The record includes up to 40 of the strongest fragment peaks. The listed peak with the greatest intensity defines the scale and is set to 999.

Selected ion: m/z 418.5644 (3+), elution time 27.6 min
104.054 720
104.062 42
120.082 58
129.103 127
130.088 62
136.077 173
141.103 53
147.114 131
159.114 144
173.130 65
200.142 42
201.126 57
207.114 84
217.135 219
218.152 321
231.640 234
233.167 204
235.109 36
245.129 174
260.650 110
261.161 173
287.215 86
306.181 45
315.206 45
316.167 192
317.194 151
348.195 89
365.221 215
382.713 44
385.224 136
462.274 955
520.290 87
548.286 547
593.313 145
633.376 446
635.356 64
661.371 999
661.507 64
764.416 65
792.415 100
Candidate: IRDYLMPFAK - 0.99
Modified residues: none | Elemental formula: C59H92N14O14S | Mass error: +6.0 ppm | Intensity explained: 82% | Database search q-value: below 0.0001 | Observed mass: 1252.671 Da | Order not fixed by the main ion series: I1-D3
Interpreted peaks: b5 at 661.371, y4 at 462.274, immonium M at 104.054, b4 at 548.286, a5 at 633.376, y2 at 218.152, y4++ at 231.640, int PF-CO at 217.135, y3 at 365.221, int PFA at 316.167, int PF at 245.129, immonium Y at 136.077, y5 at 593.313, b3 at 385.224, y1 at 147.114, y1-H2O at 129.103, b6 at 792.415, y3-NH3 at 348.195, a4 at 520.290, a6 at 764.416, y1-NH3 at 130.088, immonium F at 120.082, y2-NH3 at 201.126, y2-H2O at 200.142

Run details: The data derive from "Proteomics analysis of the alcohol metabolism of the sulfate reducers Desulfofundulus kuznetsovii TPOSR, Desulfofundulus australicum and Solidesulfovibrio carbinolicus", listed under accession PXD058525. Experimental condition: material: cells; genotype: wild type; treatment: electron donor: ethanol; dose: 20 mM; medium: sulfate basal medium with cobalt and vitamin B12; time: mid-exponential phase. enzyme=trypsin. Spectra were recorded on Orbitrap Exploris 480 using HCD fragmentation.